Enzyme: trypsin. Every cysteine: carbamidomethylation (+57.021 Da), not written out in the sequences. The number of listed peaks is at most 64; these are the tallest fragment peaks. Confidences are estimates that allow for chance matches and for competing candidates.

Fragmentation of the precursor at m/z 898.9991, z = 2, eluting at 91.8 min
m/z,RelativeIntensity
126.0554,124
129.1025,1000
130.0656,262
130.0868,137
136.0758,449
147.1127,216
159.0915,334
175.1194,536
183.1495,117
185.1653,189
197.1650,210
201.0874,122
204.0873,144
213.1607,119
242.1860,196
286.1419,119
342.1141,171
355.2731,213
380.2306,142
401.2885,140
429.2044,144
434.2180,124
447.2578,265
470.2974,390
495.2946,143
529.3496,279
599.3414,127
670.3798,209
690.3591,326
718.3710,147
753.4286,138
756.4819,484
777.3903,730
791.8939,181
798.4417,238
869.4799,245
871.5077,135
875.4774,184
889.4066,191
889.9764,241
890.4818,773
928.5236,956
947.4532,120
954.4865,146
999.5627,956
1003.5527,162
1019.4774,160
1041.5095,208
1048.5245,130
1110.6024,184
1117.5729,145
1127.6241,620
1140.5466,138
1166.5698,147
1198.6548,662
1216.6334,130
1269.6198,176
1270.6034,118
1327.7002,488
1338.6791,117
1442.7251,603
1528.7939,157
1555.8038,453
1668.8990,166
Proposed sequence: KLLDEAQAGDNIGALLR
Confidence in the match: confident, 99%
Chemical formula: C77H133N23O26; Calculated monoisotopic mass: 1795.9792 Da; Error: +2.5 ppm; Backbone bonds with an ion: 13 of 16; Measured neutral mass: 1795.984 Da
Peak assignments: 175.1194 y1, 401.2885 y3, 529.3496 y5, 756.4819 y7, 871.5077 y8, 928.5236 y9, 999.5627 y10, 1127.6241 y11, 1198.6548 y12, 1327.7002 y13, 1442.7251 y14, 1555.8038 y15, 1668.8990 y16, 242.1860 b2, 355.2731 b3, 470.2974 b4, 599.3414 b5, 670.3798 b6, 798.4417 b7, 869.4799 b8, 1041.5095 b10, 1110.6024 y11-NH3, 890.4818 precursor-NH3(2+), 201.0874 int EA